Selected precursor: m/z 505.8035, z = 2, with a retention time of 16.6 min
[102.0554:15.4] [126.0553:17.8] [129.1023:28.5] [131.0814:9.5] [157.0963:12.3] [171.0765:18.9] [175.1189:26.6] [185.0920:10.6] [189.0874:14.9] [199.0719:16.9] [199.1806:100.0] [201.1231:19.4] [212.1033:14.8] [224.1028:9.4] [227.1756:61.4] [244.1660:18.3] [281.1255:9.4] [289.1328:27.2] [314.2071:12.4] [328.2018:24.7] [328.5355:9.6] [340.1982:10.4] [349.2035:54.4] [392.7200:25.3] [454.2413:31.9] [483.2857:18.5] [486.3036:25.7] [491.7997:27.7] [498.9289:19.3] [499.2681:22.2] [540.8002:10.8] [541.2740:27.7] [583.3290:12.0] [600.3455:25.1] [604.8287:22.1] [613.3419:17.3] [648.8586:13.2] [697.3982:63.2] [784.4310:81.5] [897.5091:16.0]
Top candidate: ILSPNGGKPK (confidence 0.99)
Calculated mass: 1009.5920 Da; Share of listed intensity explained: 61%; From protein: Glycine N-acyltransferase (GLYAT, Q6IB77); Organism: Homo sapiens; Observed mass: 1009.592 Da; Order taken from the database: G6-K8, P9-K10
Fragment matches:
199.1806 → a2
784.4310 → y8
697.3982 → y7
227.1756 → b2
349.2035 → y7(2+)
454.2413 → internal PNGGK
129.1023 → y1-H2O
486.3036 → y5
392.7200 → y8(2+)
600.3455 → y6
201.1231 → internal LS
244.1660 → y2
897.5091 → y9
212.1033 → internal PN
314.2071 → b3
157.0963 → internal SP-CO
185.0920 → internal SP
340.1982 → internal GGKP

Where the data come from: In terms of species, the sample is from Homo sapiens. Conditions of this sample: material: liver tissue; method: LC-MS/MS, Q Exactive HF. Cleavage enzyme: trypsin. Fragmentation used: HCD.